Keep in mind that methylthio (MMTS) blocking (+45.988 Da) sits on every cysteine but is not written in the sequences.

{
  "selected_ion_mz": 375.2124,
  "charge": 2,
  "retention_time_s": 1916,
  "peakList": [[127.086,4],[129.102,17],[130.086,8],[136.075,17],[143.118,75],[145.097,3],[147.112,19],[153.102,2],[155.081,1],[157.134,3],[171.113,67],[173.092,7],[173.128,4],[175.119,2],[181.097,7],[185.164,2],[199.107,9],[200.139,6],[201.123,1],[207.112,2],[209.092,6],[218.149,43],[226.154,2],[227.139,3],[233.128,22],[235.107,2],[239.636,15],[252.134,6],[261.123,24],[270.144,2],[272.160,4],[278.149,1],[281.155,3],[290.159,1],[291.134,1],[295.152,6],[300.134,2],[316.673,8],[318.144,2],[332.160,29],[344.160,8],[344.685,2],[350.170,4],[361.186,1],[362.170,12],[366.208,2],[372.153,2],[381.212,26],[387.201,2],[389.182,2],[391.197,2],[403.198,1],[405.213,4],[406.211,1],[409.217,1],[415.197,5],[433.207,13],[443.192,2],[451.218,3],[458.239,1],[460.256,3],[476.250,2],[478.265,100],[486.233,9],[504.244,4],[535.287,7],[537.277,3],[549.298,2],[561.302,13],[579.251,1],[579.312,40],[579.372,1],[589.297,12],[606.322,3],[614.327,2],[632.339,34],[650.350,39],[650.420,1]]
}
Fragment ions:
147.112	y1 +K
218.149	y2 +A
381.212	y3 +Y
478.265	y4 +P
239.636	y4(2+)
579.312	y5 +T
290.159	y5(2+)
650.350	y6 +A
171.113	b2 +VA
272.160	b3 +T
129.102	y1-H2O
130.086	y1-NH3
200.139	y2-H2O
201.123	y2-NH3
460.256	y4-H2O
561.302	y5-H2O
281.155	y5-H2O(2+)
632.339	y6-H2O
316.673	y6-H2O(2+)
153.102	b2-H2O
143.118	a2
366.208	precursor-H2O(2+)
145.097	int AT-CO
155.081	int AT-H2O
173.092	int AT
181.097	int TP-H2O
199.107	int TP
207.112	int YA-CO
233.128	int PY-CO
235.107	int YA
252.134	int ATP-H2O
261.123	int PY
270.144	int ATP
332.160	int PYA
344.160	int TPY-H2O
362.170	int TPY
433.207	int ATPY
136.075	imm Y
Peptide candidates:
* VATPYAK (confidence 99%)
Molecular formula: C35H56N8O10
Calculated mass: 748.4119 Da
Precursor error: -2.3 ppm
Bond coverage: 6 of 6
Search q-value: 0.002
Residues whose order the peaks leave open: none

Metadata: Origin (species): Marchantia polymorpha. Digestion: trypsin. The peptide ions were fragmented by HCD; the mass spectrometer was Orbitrap Exploris 480.